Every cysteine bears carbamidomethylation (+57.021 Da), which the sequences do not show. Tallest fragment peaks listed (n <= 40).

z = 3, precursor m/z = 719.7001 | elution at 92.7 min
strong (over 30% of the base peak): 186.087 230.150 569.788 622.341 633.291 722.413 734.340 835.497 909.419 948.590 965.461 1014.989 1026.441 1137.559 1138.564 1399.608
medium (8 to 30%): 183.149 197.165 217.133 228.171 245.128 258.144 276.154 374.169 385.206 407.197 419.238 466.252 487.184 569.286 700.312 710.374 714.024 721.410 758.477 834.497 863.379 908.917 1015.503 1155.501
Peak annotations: y2 = 276.154; y3 = 407.197; y5 = 633.291; y6 = 734.340; y7 = 863.379; y8 = 1026.441; y11 = 1399.608; y11++ = 700.312; y15++ = 908.917; y16++ = 965.461; y17++ = 1014.989; b2 = 228.171; b7 = 758.477; y2-H2O = 258.144; prec-NH3+++ = 714.024; int. PF-CO = 217.133; int. TK = 230.150; int. PF = 245.128; int. PFE = 374.169; int. PEME = 487.184; y15++ M+1 = 909.419
Proposed sequence: KVLSTTKPFEYETPEMEK
Probability correct: 99%
Mods: none; Theoretical neutral mass: 2156.0711 Da; Error: +3.4 ppm; Explained intensity: 56%; Cleavages seen: 10 of 17; Protein: Gamma-interferon-inducible protein 16 (IFI16, Q16666); Location: 208-225; Taxon: Homo sapiens; Neutral mass: 2156.078 Da; Stretches of unproven order: S4-K7, P8-E10, P14-E15, E17-K18

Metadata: Organism of origin: Homo sapiens. Fragment ions were generated by HCD.